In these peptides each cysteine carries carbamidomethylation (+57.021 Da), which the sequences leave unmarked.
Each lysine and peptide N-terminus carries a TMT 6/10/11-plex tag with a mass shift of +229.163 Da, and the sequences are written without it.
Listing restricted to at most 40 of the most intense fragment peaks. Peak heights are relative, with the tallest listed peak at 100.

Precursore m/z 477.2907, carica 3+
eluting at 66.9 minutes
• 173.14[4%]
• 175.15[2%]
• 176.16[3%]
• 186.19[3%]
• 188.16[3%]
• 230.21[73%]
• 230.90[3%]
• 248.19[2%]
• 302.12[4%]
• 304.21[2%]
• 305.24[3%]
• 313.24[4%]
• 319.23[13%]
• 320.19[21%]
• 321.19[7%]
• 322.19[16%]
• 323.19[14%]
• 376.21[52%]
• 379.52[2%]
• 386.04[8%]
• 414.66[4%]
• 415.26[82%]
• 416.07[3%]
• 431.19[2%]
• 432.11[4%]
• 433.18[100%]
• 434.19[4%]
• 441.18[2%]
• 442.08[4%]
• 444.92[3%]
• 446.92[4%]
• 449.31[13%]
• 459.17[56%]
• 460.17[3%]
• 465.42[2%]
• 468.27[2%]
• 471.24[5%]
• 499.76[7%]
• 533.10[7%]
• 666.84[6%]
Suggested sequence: ILVDQVTGISR
Assignment confidence: 0.90
Mods: only the fixed ones
Calculated mass: 1428.8503 Da
Matched intensity: 19%
Bonds covered: 3 of 10
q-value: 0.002
Protein: ELAV-like protein 2 (Elavl2, Q60899)
Location: 156-166
Species: Mus musculus
Stretches of unproven order: I1-V6, G8-S10
Fragment annotation: {"y1": 175.15, "y4": 432.11, "b6^2": 449.31, "y4-NH3": 415.26, "y4-NH3+i": 416.07}

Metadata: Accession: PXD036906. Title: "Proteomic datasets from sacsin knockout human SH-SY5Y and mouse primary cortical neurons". The specimen is from Mus musculus. Digest: trypsin. Fragmentation: CID. MS2 resolution: low (0.5 m/z tolerance).